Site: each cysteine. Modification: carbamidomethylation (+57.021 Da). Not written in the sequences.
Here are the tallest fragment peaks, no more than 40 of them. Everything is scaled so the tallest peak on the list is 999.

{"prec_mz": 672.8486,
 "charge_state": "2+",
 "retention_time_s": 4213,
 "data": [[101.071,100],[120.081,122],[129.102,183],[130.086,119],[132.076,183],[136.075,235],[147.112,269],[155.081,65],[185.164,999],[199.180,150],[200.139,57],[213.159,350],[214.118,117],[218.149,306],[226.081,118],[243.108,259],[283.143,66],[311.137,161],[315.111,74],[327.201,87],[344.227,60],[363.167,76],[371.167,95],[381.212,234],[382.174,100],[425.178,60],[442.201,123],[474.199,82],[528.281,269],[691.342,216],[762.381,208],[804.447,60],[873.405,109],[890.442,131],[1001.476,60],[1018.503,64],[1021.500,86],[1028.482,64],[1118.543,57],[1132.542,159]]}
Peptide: IVNQQAYFYAK
Chance of being right: 99%
Mods: none
Monoisotopic mass: 1343.6874 Da
Explained intensity: 85%
Interpreted peaks: 101.071 imm. Q, 120.081 imm. F, 129.102 y1-H2O, 130.086 y1-NH3, 136.075 imm. Y, 147.112 y1, 185.164 a2, 200.139 y2-H2O, 213.159 b2, 214.118 int. VN, 218.149 y2, 243.108 int. NQ, 283.143 int. YF-CO, 311.137 int. YF, 327.201 b3, 363.167 int. QAY, 371.167 int. NQQ, 381.212 y3, 382.174 int. AYF, 442.201 int. NQQA, 474.199 int. YFY, 528.281 y4, 691.342 y5, 762.381 y6, 873.405 y7-NH3, 890.442 y7, 1001.476 y8-NH3, 1018.503 y8, 1132.542 y9

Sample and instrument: Organism(s): Glycine max. Sample conditions: material: leaf; setting: growth chamber, vermiculite; time: 28 days after planting. Protein cleavage by trypsin. The instrument in this experiment was Q Exactive HF.